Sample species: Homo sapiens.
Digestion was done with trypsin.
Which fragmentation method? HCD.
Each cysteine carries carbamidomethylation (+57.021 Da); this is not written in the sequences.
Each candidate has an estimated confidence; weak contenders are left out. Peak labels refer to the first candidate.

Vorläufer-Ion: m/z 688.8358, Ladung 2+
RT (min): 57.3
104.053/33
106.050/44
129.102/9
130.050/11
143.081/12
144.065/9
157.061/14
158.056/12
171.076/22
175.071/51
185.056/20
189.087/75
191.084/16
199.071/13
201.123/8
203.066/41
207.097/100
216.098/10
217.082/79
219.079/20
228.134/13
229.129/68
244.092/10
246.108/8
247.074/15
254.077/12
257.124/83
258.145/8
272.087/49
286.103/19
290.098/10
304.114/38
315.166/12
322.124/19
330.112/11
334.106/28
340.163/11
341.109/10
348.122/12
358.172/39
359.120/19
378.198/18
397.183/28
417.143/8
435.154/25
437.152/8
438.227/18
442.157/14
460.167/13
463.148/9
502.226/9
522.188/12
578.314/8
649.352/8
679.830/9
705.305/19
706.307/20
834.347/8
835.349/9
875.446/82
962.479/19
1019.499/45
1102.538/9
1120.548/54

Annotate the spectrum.
y1-H2O: 129.10
b2: 158.06
a3: 229.13
int. TGS: 246.11
b3: 257.12
int. GVT: 258.15
int. GVTG: 315.17
b4-H2O: 340.16
b4: 358.17
y4: 378.20
b5-H2O: 397.18
y9^2: 438.23
b6: 502.23
y6: 578.31
y7: 649.35
precursor-H2O^2: 679.83
y9: 875.45
y10: 962.48
y11: 1019.50
y12-H2O: 1102.54
y12: 1120.55

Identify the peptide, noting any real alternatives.
[+43.0058]-GGVTGSPEASISGSK
Conf.: 0.99